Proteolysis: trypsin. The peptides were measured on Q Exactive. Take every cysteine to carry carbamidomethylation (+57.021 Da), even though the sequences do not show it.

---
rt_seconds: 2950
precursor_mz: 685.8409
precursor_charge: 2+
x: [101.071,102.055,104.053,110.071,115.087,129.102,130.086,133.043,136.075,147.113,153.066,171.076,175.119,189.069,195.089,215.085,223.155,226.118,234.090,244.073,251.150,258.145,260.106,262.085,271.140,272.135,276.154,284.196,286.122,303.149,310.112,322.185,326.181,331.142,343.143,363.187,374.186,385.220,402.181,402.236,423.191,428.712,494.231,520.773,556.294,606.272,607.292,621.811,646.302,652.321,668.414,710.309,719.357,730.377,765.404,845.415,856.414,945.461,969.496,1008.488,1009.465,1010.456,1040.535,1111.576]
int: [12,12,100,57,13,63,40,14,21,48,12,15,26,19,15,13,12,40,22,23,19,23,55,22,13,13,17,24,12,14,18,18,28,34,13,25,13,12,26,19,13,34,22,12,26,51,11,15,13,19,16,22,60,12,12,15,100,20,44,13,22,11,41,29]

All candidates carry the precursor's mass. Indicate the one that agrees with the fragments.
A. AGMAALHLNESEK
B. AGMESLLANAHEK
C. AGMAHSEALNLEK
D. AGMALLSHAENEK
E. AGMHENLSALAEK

A, that is, AGMAALHLNESEK.

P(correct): 0.99
Peak identities: 104.05 -> imm(M), 856.41 -> y(7), 129.10 -> y(1)-H2O, 719.36 -> y(6), 110.07 -> imm(H), 260.11 -> b(3), 606.27 -> y(5), 147.11 -> y(1), 969.50 -> y(8), 1040.54 -> y(9), 130.09 -> y(1)-NH3, 428.71 -> y(7)++, 331.14 -> b(4), 1111.58 -> y(10), 556.29 -> y(10)++, 402.18 -> b(5), 363.19 -> y(3), 258.15 -> y(2)-H2O, 652.32 -> b(7), 189.07 -> int. GM, 251.15 -> int. LH, 322.19 -> int. ALH, 276.15 -> y(2), 621.81 -> y(11)++, 303.15 -> a(4), 374.19 -> a(5), 1008.49 -> b(10), 102.06 -> imm(E), 520.77 -> y(9)++, 101.07 -> a(2), 765.40 -> b(8), 223.16 -> int. LH-CO